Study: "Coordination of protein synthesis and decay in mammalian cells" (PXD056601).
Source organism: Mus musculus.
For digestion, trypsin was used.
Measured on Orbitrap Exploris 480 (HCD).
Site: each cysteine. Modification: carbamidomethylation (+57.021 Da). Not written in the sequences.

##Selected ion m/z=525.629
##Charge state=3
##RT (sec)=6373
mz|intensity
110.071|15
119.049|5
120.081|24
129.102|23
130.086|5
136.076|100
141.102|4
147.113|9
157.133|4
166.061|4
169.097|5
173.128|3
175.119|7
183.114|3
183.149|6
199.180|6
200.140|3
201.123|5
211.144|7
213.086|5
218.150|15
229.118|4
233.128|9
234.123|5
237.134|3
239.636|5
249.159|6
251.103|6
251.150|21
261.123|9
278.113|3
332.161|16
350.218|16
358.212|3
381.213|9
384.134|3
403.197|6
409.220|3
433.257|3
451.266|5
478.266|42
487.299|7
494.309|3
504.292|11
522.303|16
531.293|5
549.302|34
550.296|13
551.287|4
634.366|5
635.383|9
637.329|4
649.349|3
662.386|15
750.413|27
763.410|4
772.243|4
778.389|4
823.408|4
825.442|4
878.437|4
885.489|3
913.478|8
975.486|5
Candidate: LHVTALDYLAPYAK, fairly high
Molecular formula: C75H115N17O20
Bonds covered: 12 of 13
Protein's organism: Mus musculus
Precursor neutral mass: 1573.865 Da
Annotation:
ion	m/z
immonium H	110.071
y1-H2O	129.102
y1-NH3	130.086
immonium Y	136.076
AP-CO internal	141.102
y1	147.113
AP internal	169.097
y2-H2O	200.140
y2-NH3	201.123
y2	218.150
LD internal	229.118
PY-CO internal	233.128
HV internal	237.134
y4^2	239.636
b2	251.150
PY internal	261.123
APY internal	332.161
b3	350.218
y3	381.213
APYA internal	403.197
y11^3	409.220
b4-H2O	433.257
b4	451.266
y4	478.266
a5	494.309
b5-H2O	504.292
b5	522.303
y5	549.302
b6	635.383
y6	662.386
b7	750.413
y7	825.442
b8	913.478